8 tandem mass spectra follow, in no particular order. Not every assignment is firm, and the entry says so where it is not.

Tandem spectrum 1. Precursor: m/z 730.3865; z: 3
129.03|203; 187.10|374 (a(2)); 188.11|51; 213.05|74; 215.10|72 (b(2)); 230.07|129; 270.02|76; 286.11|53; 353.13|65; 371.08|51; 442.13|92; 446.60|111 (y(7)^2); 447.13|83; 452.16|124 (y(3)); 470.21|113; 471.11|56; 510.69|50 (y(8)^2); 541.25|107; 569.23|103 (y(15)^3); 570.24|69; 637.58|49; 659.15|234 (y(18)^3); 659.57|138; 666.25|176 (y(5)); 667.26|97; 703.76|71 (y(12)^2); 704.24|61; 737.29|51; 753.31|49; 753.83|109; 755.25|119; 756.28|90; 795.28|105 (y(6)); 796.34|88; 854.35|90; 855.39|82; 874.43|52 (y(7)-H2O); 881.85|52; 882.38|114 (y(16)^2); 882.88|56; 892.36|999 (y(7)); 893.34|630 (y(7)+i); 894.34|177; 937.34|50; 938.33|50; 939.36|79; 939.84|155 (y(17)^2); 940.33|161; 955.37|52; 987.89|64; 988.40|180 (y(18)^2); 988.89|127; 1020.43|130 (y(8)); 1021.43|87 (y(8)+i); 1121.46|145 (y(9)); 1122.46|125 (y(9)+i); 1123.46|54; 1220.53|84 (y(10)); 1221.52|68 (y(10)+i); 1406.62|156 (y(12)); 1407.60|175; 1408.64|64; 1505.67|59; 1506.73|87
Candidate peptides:
  TLPN[+0.9840]GTVVGEVTKPETINYR: good
Stretches of unproven order: T1-L2, T6-V8, G9-E10, T16-I17, N18-R20

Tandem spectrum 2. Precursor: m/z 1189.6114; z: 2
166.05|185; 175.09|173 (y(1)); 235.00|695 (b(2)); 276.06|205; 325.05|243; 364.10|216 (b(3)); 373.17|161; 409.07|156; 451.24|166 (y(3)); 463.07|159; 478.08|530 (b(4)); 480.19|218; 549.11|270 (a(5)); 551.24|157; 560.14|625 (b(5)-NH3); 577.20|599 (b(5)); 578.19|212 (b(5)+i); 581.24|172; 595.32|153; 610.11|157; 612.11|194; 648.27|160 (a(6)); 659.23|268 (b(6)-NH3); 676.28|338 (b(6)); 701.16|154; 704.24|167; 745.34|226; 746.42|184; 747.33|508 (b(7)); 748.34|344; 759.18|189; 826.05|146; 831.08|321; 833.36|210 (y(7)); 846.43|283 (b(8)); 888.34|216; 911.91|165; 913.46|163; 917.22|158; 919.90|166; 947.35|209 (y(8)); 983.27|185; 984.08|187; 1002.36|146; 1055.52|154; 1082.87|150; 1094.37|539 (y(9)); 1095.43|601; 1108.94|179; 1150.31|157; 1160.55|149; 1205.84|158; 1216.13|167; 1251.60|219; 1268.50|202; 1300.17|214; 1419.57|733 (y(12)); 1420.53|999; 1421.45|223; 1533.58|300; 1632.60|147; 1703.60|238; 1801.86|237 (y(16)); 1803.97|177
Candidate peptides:
  PHENVVAVLPIDFNPGVEEFR: firm
Stretches of unproven order: P1-H2, P10-D12, P15-E18, E19-F20

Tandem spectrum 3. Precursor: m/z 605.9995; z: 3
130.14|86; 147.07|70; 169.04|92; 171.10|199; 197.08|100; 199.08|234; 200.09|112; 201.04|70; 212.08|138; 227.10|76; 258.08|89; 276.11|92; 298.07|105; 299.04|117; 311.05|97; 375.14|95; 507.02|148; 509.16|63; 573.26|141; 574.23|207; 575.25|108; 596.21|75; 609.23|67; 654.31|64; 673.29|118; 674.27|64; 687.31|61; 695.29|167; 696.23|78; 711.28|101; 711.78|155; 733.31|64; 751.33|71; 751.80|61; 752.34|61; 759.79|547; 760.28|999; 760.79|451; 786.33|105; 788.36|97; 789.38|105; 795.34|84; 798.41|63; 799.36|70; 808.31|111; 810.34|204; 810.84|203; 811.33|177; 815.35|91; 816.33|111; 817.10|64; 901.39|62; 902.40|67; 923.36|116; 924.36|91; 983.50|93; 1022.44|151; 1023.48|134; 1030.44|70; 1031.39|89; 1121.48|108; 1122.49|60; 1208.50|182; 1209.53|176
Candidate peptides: no reliable match

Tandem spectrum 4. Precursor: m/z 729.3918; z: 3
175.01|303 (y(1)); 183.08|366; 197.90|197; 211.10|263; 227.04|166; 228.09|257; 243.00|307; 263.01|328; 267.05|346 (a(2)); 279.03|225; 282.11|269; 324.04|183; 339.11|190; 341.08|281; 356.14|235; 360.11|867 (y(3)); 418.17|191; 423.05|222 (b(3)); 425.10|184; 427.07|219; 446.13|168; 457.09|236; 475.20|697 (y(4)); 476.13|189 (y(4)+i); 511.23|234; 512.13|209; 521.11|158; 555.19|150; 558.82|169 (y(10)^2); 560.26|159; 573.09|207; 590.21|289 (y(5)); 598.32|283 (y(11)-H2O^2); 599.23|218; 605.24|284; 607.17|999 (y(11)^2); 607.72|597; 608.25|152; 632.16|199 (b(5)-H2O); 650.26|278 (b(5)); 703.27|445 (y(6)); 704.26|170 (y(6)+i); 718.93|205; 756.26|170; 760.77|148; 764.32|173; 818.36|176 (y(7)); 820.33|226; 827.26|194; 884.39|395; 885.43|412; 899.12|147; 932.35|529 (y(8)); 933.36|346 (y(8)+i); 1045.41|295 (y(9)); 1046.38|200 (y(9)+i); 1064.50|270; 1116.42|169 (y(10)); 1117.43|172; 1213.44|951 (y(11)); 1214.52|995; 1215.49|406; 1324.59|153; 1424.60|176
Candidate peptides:
  FFQNLLPIPAINDLDN[+0.9840]GKR: firm
Stretches of unproven order: F1-Q3, N4-L5, L6-I8, G17-K18

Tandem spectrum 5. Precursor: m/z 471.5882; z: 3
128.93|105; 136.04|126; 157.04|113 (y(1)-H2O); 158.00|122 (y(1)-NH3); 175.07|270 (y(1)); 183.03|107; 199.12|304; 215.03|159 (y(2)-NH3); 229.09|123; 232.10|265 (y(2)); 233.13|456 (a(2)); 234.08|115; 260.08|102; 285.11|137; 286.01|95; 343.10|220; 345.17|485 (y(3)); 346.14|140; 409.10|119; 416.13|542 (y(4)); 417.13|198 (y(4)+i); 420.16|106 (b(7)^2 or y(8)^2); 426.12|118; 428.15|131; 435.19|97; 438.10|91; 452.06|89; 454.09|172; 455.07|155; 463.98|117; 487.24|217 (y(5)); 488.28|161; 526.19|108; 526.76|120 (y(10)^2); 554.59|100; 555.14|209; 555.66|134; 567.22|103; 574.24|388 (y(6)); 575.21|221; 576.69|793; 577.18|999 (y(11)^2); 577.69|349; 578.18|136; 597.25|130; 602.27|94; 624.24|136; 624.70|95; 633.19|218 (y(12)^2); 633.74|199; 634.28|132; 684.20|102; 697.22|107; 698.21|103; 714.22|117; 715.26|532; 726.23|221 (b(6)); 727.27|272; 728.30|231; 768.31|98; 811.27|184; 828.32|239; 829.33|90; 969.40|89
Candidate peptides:
  FLTNVELSAALGR with a sodium ion in place of a proton (+21.982 Da); the site is not settled: good

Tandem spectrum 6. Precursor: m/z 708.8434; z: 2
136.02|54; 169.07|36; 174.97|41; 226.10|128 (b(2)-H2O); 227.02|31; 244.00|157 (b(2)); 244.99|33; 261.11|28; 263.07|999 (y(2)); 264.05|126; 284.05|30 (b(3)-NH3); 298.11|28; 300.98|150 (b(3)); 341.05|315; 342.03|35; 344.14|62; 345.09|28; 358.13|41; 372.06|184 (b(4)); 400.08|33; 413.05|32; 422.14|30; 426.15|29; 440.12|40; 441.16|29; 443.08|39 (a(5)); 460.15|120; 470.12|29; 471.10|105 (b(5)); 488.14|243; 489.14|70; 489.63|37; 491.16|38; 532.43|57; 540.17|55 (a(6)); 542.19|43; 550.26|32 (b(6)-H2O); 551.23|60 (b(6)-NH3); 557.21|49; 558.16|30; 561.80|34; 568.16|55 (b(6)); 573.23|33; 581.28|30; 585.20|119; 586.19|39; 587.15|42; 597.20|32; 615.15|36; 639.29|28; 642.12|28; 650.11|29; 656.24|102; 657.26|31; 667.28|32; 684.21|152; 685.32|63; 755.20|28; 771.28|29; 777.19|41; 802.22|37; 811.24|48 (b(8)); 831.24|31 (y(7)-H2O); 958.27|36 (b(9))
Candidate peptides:
  NEGAVPQDFPVPF: firm
Stretches of unproven order: N1-E2, Q7-D8, P10-V11, P12-F13

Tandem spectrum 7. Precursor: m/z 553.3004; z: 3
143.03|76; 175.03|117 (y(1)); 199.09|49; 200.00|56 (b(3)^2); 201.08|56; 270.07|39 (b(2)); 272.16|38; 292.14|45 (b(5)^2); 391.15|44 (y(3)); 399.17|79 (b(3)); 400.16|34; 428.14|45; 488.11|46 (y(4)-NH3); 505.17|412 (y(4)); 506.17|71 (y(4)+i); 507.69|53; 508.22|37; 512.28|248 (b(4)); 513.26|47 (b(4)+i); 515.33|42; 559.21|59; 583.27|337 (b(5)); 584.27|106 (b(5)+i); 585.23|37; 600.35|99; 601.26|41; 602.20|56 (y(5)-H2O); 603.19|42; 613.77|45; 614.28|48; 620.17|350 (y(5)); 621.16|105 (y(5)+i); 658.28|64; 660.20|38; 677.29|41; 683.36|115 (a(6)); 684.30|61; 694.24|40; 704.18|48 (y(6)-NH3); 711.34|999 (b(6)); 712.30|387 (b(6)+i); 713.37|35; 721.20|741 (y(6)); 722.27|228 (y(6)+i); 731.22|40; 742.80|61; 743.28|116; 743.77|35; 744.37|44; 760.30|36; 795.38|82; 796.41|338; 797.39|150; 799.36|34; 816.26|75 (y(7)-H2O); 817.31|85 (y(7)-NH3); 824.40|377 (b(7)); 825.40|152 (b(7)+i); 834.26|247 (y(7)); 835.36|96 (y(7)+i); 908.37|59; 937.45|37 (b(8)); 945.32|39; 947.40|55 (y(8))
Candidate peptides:
  RLEIAQILTN[+0.9840]NSER: good
  RLEIAQILTNN[+0.9840]SER: speculative
Stretches of unproven order: R1-L2, S12-E13

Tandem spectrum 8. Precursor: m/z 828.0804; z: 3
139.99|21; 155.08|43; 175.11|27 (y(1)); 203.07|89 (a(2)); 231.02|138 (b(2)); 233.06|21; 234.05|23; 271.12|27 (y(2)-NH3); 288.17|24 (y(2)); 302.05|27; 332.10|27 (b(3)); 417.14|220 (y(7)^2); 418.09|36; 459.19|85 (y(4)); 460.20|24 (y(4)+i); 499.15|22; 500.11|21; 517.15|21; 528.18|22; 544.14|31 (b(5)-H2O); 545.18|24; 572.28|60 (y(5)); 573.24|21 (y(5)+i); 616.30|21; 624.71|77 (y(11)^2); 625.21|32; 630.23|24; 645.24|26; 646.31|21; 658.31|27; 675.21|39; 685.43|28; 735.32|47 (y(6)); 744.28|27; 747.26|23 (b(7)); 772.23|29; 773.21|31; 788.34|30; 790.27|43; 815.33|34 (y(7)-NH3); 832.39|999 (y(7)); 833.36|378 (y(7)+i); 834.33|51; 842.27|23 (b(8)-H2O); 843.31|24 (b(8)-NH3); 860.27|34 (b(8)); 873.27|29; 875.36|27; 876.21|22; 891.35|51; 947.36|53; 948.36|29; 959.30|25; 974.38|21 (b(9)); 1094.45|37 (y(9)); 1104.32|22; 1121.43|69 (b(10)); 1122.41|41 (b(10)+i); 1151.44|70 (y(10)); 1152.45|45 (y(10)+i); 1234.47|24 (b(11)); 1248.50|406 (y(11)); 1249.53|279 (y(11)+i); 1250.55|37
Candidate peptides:
  TETDN[+0.9840]GKINFIPGFDPYIGNIR: good
Stretches of unproven order: T1-E2, D4-K7, F14-D15, G19-N20

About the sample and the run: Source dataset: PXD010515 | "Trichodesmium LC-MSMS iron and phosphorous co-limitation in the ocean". Sample species: Trichodesmium erythraeum IMS101. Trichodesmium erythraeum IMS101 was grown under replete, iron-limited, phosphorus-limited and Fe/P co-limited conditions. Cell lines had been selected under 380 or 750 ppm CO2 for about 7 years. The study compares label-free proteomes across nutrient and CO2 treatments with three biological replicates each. Sample conditions: strain: IMS101. Protease used: trypsin. Acquisition instrument: Orbitrap Fusion. Fragments were measured at unit resolution, so match them within 0.5 m/z.